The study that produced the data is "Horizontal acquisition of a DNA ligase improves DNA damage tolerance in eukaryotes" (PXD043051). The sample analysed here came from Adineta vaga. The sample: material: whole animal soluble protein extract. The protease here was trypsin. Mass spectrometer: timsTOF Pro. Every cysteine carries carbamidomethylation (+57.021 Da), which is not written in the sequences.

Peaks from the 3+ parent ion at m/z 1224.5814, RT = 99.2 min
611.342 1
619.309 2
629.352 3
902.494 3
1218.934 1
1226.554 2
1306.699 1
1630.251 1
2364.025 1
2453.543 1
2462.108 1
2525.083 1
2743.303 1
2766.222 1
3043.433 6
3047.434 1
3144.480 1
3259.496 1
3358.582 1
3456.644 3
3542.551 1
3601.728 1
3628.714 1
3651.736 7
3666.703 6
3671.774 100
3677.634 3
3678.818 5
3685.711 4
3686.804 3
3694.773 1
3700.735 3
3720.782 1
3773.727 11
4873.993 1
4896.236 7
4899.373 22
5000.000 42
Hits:
- LTVVDTPGFGDGMNSTECWKPILDFIDQQFLK (tentative)
Precursor neutral mass: 3670.722 Da
What each peak is: 611.342 [b6-H2O]; 629.352 [b6]; 1218.934 [parent-NH3³⁺]; 1630.251 [y28²⁺]; 3043.433 [y26]; 3144.480 [y27]; 3259.496 [y28]; 3358.582 [y29]; 3671.774 [parent]